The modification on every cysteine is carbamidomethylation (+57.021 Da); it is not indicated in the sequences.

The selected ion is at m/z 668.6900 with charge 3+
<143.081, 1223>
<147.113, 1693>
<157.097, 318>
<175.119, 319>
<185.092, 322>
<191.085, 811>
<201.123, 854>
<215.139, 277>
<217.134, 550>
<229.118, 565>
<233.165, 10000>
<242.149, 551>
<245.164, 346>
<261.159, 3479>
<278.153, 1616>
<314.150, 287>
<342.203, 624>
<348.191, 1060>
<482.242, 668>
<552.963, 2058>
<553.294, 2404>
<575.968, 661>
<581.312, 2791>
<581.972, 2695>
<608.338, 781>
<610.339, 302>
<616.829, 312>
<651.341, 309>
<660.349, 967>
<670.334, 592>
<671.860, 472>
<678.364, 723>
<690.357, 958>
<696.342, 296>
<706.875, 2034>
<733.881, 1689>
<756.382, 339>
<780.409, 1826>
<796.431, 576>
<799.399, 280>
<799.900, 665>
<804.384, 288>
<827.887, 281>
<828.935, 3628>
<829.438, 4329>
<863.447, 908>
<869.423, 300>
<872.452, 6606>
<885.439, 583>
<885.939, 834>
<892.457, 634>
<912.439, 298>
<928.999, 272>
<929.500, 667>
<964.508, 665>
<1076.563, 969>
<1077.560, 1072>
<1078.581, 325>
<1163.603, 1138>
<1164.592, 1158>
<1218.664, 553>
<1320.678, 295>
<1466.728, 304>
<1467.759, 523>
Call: FISPFGHGLRPVDVGFMK
ID confidence: 0.99
Alternative assignments: nothing close
Mods: none; Calculated mass: 2003.0451 Da; Intensity explained: 68%; Cleavages seen: 13 of 17; Taxon: Homo sapiens; Measured neutral mass: 2003.048 Da; Residues whose order the peaks leave open: G8-R10, P11-V12, G15-F16
Fragment assignments:
mz,ion
147.113,y(1)
157.097,VG internal
185.092,SP internal
201.123,IS internal
233.165,a(2)
261.159,b(2)
278.153,y(2)
348.191,b(3)
482.242,y(4)
552.963,y(15)+++
553.294,y(15)+++ isotope
581.312,y(5)
581.972,y(16)+++
678.364,y(12)++
696.342,y(6)
706.875,y(13)++
780.409,y(14)++
828.935,y(15)++
829.438,y(15)++ isotope
863.447,y(16)-H2O++
872.452,y(16)++
892.457,y(8)
928.999,y(17)++
1218.664,y(11)

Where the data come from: organism=Homo sapiens. Conditions of this sample: material: peripheral blood mononuclear cell nuclear extract; treatment: none (nuclear proteome); extract: nuclear extract, FASP digest; method: label-free, SAX fractionation; fraction: SAX pH 4. Fragmentation by HCD.